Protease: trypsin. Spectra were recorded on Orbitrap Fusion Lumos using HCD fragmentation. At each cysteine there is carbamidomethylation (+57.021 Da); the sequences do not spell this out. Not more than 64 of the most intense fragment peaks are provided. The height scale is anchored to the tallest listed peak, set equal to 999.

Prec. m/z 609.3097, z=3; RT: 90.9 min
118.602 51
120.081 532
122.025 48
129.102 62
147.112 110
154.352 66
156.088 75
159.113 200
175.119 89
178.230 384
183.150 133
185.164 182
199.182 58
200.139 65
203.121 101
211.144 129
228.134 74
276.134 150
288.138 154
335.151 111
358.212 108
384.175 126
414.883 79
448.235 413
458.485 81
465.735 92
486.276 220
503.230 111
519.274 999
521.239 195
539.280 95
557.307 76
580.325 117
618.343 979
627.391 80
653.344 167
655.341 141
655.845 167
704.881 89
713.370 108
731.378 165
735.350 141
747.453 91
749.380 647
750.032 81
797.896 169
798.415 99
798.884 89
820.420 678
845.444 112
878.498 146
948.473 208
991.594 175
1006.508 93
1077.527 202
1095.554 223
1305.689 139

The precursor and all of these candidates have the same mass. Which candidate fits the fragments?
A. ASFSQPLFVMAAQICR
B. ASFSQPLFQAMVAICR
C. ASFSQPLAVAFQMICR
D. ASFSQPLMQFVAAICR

ASFSQPLFQAMVAICR, listed as B. Tally of matched b and y ions: 9 for A, 15 for B, 8 for C and 9 for D.

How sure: 0.99
Peak assignments:
  120.081 imm F
  175.119 y1
  183.150 int(PL-CO)
  211.144 int(PL)
  276.134 int(FQ)
  288.138 b3-H2O
  335.151 y2
  358.212 int(PLF)
  448.235 y3
  486.276 int(QPLF)
  503.230 b5-H2O
  519.274 y4
  521.239 b5
  557.307 int(PLFQA)
  618.343 y5
  653.344 y11(2+)
  713.370 b7-H2O
  731.378 b7
  749.380 y6
  820.420 y7
  948.473 y8
  1006.508 b9
  1077.527 b10
  1095.554 y9
  1305.689 y11